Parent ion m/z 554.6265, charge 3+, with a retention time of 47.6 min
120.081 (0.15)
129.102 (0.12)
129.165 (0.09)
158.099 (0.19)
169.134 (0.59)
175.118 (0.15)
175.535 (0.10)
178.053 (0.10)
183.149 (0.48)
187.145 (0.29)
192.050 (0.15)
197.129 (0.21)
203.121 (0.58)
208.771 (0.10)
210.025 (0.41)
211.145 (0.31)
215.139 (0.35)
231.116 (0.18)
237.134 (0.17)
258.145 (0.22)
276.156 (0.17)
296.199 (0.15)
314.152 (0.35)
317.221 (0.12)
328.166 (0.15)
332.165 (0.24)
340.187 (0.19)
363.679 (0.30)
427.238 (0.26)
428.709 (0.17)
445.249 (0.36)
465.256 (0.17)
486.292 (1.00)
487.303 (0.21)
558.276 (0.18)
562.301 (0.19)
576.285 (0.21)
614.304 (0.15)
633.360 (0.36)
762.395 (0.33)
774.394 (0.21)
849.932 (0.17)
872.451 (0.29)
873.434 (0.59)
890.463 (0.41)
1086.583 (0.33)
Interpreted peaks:
  276.156 y2 +EK
  486.292 y4 +PI
  633.360 y5 +F
  762.395 y6 +E
  890.463 y7 +Q
  1086.583 y9 +PV
  231.116 b2 +MV
  332.165 b3 +T
  445.249 b4 +L
  576.285 b5 +M
  129.102 y1-H2O
  258.145 y2-H2O
  872.451 y7-H2O
  873.434 y7-NH3
  314.152 b3-H2O
  427.238 b4-H2O
  558.276 b5-H2O
  203.121 a2
  169.134 int(PV-CO)
  183.149 int(PI-CO)
  187.145 int(TL-CO)
  197.129 int(PV)
  211.145 int(PI)
  215.139 int(TL)
  328.166 int(MPV)
  340.187 int(PIE)
  120.081 imm F
What it could be:
- MVTLMPVQEFPIEK - 0.99
Calculated monoisotopic mass: 1660.8568 Da | Mass error: +0.5 ppm | Explained intensity: 73% | Backbone bonds with an ion: 9 of 13 | Protein's organism: Arabidopsis thaliana

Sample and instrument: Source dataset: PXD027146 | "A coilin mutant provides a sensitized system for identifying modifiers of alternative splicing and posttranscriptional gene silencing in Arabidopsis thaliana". Sample source (organism): Arabidopsis thaliana. The sample: strain: Col-0; material: seedlings; time: 2 weeks old. The protein sample was treated with trypsin for digestion. Recorded with HCD fragmentation (instrument: Q Exactive).